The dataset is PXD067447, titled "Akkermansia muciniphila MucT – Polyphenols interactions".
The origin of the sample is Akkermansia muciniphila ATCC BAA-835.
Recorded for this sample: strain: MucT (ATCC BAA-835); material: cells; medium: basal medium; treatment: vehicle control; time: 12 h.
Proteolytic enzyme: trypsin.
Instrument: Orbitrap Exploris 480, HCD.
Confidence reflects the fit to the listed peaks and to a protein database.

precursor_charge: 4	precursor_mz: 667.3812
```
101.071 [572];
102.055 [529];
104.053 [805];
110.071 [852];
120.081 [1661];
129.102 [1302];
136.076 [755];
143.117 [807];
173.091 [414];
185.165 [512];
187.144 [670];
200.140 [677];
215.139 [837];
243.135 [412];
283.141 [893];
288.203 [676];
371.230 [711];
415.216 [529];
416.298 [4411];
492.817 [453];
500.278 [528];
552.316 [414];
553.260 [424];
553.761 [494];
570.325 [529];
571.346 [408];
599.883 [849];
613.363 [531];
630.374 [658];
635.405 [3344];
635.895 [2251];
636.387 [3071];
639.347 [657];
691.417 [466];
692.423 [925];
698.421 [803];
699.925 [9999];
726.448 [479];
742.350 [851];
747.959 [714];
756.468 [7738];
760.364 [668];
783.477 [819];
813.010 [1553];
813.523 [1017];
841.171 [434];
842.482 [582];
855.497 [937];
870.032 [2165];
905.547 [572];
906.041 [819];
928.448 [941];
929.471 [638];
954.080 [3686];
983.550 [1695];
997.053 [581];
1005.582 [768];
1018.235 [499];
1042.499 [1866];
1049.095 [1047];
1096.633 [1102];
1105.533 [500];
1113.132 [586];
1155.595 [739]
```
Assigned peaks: {"immonium E": 102.06, "a2": 129.10, "int(TA)": 173.09, "int(IT-CO)": 187.14, "y3-NH3++": 200.14, "int(IT)": 215.14, "int(IE)": 243.14, "int(PAN)": 283.14, "b4": 371.23, "int(IEAT)": 415.22, "y3": 416.30, "y8++": 492.82, "b7-H2O": 552.32, "b7": 570.33, "y10++": 599.88, "y11++": 635.41, "y17+++": 636.39, "b8-H2O": 639.35, "y12-NH3++": 691.42, "y6-NH3": 698.42, "y12++": 699.93, "b9-H2O": 742.35, "y13-NH3++": 747.96, "y13++": 756.47, "b9": 760.36, "y14++": 813.01, "y15++": 870.03, "y16++": 905.55, "y16++ M+1": 906.04, "b11": 928.45, "y17++": 954.08, "y18++": 1005.58, "b12": 1042.50, "y19++": 1049.10, "y21++": 1113.13, "b13": 1155.60}
Best candidate: VGITAGASCPANLIEATILRIADLRK
Confidence in the match: confident
Modified residues: none; Theoretical neutral mass: 2665.4949 Da; Precursor mass error: +0.3 ppm; Organism: Akkermansia muciniphila; Order taken from the database: V1-T4, G6-A7, T17-I18, L19-D23, L24-K26